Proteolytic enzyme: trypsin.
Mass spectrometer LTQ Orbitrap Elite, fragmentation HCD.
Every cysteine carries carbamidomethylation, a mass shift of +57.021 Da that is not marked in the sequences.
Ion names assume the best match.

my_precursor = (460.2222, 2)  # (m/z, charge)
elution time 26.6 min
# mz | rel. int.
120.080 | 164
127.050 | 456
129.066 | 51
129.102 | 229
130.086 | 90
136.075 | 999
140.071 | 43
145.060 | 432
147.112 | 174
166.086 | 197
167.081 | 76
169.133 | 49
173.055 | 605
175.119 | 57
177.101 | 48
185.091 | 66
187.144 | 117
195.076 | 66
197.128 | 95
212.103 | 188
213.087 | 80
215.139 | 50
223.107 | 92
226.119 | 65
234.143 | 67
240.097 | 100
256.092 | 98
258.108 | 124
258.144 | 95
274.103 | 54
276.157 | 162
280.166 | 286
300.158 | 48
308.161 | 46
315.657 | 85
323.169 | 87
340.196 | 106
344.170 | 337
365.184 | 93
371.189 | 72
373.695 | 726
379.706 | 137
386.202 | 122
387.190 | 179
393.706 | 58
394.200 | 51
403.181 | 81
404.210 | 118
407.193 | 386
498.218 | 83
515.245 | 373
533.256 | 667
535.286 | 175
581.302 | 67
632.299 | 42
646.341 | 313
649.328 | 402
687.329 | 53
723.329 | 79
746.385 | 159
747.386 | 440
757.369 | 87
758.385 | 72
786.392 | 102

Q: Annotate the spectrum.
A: 129.102 y1-H2O, 130.086 y1-NH3, 145.060 a1, 147.112 y1, 173.055 b1, 256.092 b2-H2O, 258.144 y2-H2O, 274.103 b2, 276.157 y2, 371.189 internal IEQ, 386.202 y3-H2O, 387.190 b3, 404.210 y3, 498.218 b4-H2O, 515.245 y4-H2O, 533.256 y4, 646.341 y5, 747.386 y6

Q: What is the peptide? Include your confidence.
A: [Carbamyl]-ETIEQEK
Match confidence: very likely, 90%